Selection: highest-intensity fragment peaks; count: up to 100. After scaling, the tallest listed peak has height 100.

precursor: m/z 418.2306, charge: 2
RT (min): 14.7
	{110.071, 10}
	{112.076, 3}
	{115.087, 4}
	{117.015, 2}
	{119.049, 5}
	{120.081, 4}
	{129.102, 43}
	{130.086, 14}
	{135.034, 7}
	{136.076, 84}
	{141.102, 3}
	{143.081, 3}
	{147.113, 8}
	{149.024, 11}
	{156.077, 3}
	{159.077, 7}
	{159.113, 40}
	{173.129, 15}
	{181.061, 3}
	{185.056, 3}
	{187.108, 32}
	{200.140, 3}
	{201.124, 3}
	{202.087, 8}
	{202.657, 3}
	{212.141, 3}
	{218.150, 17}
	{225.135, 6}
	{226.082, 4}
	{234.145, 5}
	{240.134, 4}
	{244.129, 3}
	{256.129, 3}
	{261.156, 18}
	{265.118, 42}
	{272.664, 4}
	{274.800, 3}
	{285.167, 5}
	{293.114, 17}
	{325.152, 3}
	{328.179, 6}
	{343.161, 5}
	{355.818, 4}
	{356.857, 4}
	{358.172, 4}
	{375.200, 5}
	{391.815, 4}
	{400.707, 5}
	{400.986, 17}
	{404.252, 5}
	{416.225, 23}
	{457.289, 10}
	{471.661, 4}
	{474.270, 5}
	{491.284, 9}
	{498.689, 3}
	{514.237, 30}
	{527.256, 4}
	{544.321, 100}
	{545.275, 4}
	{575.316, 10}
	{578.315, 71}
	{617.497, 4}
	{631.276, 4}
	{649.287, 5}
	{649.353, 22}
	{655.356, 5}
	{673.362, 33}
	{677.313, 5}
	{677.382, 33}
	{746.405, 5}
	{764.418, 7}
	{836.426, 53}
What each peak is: 147.113 = y_1, 218.150 = y_2, 404.252 = y_4, 491.284 = y_5, 578.315 = y_6, 677.382 = y_7, 764.418 = y_8, 159.077 = b_2, 129.102 = y_1-H2O, 130.086 = y_1-NH3, 200.140 = y_2-H2O, 201.124 = y_2-NH3, 746.405 = y_8-H2O, 240.134 = b_3-H2O
Call: ASVSSSVAK (confidence 0.99)
Mods: none; Theoretical neutral mass: 834.4447 Da; Mass error: +2.3 ppm; Cleavages seen: 7 of 8; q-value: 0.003; Taxon: Homo sapiens; Precursor neutral mass: 834.447 Da

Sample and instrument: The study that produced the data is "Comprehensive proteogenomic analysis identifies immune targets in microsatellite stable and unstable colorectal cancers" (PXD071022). The sample comes from Homo sapiens. The sample: material: primary tumor tissue (colon); clinical group: colorectal adenocarcinoma; extract: HLA class I peptides (W6/32 immunoprecipitation). The peptides were analyzed without enzymatic digestion. Recorded on Orbitrap Ascend.